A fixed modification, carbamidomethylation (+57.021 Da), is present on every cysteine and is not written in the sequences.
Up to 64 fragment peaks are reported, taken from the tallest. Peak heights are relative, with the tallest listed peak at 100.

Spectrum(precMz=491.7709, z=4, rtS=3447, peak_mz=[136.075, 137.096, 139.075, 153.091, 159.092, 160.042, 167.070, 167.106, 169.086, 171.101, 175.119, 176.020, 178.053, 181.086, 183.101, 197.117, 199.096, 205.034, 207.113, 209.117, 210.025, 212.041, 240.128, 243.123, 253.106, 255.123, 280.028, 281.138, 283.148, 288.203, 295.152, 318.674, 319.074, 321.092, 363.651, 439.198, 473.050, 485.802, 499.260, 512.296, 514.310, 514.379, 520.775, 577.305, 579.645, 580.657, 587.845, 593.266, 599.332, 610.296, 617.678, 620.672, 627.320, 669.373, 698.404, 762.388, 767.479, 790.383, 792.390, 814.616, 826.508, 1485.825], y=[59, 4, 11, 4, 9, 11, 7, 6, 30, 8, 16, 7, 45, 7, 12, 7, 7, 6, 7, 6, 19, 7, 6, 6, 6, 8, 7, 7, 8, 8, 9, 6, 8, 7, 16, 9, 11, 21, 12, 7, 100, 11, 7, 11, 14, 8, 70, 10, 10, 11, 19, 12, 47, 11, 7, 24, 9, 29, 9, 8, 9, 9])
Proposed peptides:
#1 NLRDAGYFGWNRLLLR, confident, 99%
Modifications: none
Precursor error: +0.2 ppm
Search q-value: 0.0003
Precursor neutral mass: 1963.054 Da
Order not shown by the fragments: N1-L2, R3-D4, A5-G6, W10-L14
What each peak is: {"imm Y": 136.08, "imm W": 159.09, "y1": 175.12, "y2": 288.20, "int. AGYF": 439.20, "y7^2": 485.80, "b4": 499.26, "y8^2": 514.31, "y14^3": 579.65, "y9^2": 587.85, "b6-NH3": 610.30, "b6": 627.32, "y10^2": 669.37, "a7": 762.39, "y6-NH3": 767.48, "b7": 790.38}

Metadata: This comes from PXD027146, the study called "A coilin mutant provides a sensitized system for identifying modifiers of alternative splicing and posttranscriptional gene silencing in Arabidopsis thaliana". The sample under study is from Arabidopsis thaliana. Conditions of this sample: strain: Col-0; material: seedlings; time: 2 weeks old. The peptides result from digestion with trypsin. Fragmentation was carried out by HCD, with Q Exactive as the instrument.